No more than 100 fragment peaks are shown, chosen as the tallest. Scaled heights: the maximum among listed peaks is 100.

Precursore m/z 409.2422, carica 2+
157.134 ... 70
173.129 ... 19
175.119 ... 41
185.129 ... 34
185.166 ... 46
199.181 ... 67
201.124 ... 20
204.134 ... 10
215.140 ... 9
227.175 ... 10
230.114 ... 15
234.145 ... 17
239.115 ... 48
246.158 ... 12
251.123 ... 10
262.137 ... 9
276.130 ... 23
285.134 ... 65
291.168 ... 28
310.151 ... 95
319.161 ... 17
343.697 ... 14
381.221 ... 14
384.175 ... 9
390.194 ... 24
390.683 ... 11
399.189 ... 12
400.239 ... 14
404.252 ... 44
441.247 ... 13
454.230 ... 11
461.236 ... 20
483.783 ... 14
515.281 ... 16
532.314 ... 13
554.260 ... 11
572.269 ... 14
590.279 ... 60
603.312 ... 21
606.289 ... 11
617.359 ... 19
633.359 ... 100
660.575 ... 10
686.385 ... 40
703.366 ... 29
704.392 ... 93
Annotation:
| m/z | ion |
|---|---|
| 234.145 | y2 +SK |
| 291.168 | y3 +G |
| 404.252 | y4 +L |
| 532.314 | y5 +Q |
| 633.359 | y6 +T |
| 704.392 | y7 +A |
| 185.129 | b2 +LA |
| 515.281 | y5-NH3 |
| 686.385 | y7-H2O |
| 343.697 | y7-H2O^2 |
| 157.134 | a2 |
| 400.239 | p-H2O^2 |
Possible peptides:
#1 LATQLGSK (confidence 99%)
Mods: none | Elemental formula: C35H64N10O12 | Mass error: -0.8 ppm | Bonds covered: 6 of 7 | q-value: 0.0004 | From protein: UvrABC system protein A (uvrA, O66911) | Location: 478-485 | Neutral mass: 816.470 Da | Residues whose order the peaks leave open: S7-K8

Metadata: This sample is of Aquifex aeolicus origin. The proteins had been digested by trypsin. Note that the data were acquired on Q Exactive with HCD fragmentation.